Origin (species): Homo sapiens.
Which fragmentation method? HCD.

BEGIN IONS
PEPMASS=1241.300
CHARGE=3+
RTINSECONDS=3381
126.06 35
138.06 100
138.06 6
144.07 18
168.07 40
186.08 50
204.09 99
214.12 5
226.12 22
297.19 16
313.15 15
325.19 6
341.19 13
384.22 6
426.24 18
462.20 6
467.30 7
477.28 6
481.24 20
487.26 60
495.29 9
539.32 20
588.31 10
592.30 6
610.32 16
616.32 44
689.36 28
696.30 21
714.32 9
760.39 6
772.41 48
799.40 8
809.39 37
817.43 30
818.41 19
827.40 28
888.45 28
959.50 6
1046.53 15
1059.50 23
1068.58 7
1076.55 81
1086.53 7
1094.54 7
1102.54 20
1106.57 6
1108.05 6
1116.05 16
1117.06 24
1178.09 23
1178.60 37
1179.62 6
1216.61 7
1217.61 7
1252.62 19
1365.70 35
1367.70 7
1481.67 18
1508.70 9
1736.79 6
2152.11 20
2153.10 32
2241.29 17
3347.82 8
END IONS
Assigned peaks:
487.26 → y4+
588.31 → y5+
689.36 → y6+
760.39 → y7+
817.43 → y8+
888.45 → y9+
959.50 → y10+
1046.53 → y11+
1216.61 → y13+
2152.11 → y23+
1076.55 → y23++
799.40 → y8-H2O+
313.15 → internal PSQ
426.24 → internal IPSQ
481.24 → internal PPTAN
539.32 → internal PSQLI
1217.61 → y13+ 13C
2153.10 → y23+ 13C
Suggested sequence: [Acetyl]-YSGTYASFIPSQLIPPTANPVTSAVASAAGATTPSQR
Confidence: highly likely, 90%
Modified residues: acetylation on the N-terminus | Molecular formula: C165H257N43O55 | Theoretical neutral mass: 3720.8635 Da | Share of listed intensity explained: 30% | Bonds covered: 10 of 36 | Protein match: Ataxin-1 (ATXN1, P54253) | Location: 135-171 | Species: Homo sapiens